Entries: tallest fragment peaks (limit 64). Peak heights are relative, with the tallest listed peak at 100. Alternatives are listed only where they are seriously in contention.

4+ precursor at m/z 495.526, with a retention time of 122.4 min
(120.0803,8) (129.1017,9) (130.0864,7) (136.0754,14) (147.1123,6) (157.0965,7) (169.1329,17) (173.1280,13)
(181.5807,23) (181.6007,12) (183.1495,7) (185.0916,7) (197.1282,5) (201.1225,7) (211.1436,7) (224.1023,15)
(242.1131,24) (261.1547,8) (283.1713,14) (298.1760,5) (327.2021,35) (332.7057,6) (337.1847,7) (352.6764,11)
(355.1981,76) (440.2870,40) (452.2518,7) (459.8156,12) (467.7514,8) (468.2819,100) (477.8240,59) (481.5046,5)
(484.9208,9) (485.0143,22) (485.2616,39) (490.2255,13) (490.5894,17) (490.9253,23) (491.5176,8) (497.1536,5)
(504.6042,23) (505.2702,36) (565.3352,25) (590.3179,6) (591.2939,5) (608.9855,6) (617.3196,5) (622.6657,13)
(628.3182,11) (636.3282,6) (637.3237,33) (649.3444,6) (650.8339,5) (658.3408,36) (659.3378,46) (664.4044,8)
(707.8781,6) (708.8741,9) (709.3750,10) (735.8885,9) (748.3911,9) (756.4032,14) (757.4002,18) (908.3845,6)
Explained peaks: 147.1123 is y1+; 261.1547 is y2+; 658.3408 is y11++; 707.8781 is y12++; 756.4032 is y13++; 211.1436 is b2+; 298.1760 is b3+; 355.1981 is b4+; 468.2819 is b5+; 565.3352 is b6+; 664.4044 is b7+; 129.1017 is y1-H2O+; 130.0864 is y1-NH3+; 649.3444 is y11-H2O++; 337.1847 is b4-H2O+; 183.1495 is a2+; 327.2021 is a4+; 440.2870 is a5+; 224.1023 is int. PSG-H2O; 242.1131 is int. PSG; 452.2518 is int. PSGLP; 136.0754 is Imm-Y
ID: LPSGLPVSLLTLYLDNNK with a sodium ion in place of a proton (+21.982 Da); the site is not settled
Reliability: 0.40
Alternatives: none of these (0.60)
Measured neutral mass: 1978.075 Da

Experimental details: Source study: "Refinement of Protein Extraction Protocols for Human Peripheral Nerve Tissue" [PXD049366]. Biological source: Homo sapiens. The sample: material: sural nerve tissue, fresh frozen; extract: RIPA buffer, Bullet Blender. Cleavage enzyme: trypsin. MS/MS on Orbitrap Eclipse, fragmentation by HCD.